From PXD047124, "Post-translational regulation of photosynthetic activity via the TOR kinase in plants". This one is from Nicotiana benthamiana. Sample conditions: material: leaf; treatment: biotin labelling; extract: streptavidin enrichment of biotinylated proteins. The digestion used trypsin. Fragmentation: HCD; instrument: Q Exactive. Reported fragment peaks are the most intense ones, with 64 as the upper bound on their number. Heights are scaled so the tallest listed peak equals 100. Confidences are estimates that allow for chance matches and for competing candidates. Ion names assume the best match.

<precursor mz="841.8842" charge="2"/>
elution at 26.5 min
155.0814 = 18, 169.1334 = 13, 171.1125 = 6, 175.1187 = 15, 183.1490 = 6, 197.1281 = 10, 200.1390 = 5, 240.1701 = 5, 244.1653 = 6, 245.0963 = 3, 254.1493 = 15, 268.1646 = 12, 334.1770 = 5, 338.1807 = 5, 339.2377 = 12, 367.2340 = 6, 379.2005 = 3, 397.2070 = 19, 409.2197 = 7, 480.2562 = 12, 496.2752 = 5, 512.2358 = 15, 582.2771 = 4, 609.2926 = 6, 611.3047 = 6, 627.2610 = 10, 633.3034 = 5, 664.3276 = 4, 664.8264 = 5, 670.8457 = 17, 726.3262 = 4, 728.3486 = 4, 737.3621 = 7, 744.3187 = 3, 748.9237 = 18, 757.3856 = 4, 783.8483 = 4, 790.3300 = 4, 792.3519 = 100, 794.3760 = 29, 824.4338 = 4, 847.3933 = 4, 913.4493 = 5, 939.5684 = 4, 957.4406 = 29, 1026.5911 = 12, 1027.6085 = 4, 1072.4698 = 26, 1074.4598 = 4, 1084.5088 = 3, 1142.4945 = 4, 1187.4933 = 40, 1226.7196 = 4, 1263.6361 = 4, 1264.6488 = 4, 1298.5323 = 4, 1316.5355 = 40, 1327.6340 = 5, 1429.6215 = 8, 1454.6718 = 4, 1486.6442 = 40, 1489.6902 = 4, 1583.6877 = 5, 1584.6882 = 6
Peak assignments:
  155.0814 int. PG
  169.1334 a2
  171.1125 int. GL
  175.1187 y1
  197.1281 b2
  254.1493 b3
  268.1646 int. PGL
  338.1807 y2
  339.2377 a4
  367.2340 b4
  397.2070 int. PGLE
  409.2197 y3
  480.2562 y4
  496.2752 b5
  512.2358 int. PGLED
  609.2926 y5
  611.3047 b6
  627.2610 int. PGLEDD
  726.3262 b7
  737.3621 y6
  792.3519 y14²⁺
  794.3760 y7
  957.4406 y8
  1072.4698 y9
  1074.4598 b10
  1187.4933 y10
  1298.5323 y11-H2O
  1316.5355 y11
  1429.6215 y12
  1486.6442 y13
  1583.6877 y14
  1584.6882 y14 isotope
Peptide matches:
  VPGLEDDYGQEAAYR (confidence 99%)
Elemental formula: C73H107N19O27
Monoisotopic mass: 1681.7584 Da
Backbone bonds with an ion: 14 of 14
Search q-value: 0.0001
Neutral mass: 1681.754 Da